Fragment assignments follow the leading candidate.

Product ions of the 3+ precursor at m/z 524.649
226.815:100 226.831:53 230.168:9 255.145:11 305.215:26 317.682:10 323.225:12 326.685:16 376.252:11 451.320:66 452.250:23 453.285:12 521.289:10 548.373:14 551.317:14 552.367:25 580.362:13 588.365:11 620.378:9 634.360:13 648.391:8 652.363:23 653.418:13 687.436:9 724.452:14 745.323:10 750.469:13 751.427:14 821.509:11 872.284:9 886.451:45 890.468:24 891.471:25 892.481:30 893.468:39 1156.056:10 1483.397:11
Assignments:
- 451.320: y1 +K(+304.21)
- 552.367: y2 +T
- 653.418: y3 +T
- 724.452: y4 +A
- 821.509: y5 +P
- 452.250: b1 +(+304.21)-M(+15.99)
- 551.317: b2 +V
- 652.363: b3 +T
- 751.427: b4 +V
- 588.365: b3-CH4SO
- 634.360: b3-H2O
- 687.436: b4-CH4SO
- 305.215: whole tag
Best hit: (+304.21)-M(+15.99)VTVPATTK(+304.21), probability 99%
Modified residues: a TMTpro tag on the N-terminus, oxidation on M1 and a TMTpro tag on K9
Calculated mass: 1570.9250 Da
Backbone bonds with an ion: 8 of 8
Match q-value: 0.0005
Protein match: Uncharacterized protein (Bd1904, Q6MLV0)
Taxon: Bdellovibrio bacteriovorus
Observed mass: 1570.925 Da

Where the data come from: The sample derives from Bdellovibrio bacteriovorus HD100. Conditions of this sample: strain: HD100 and K-12 MG1655; material: cell pellet; genotype: wild type; medium: Ca/HEPES buffer. The digest was prepared with trypsin. MS instrument: Orbitrap Fusion Lumos.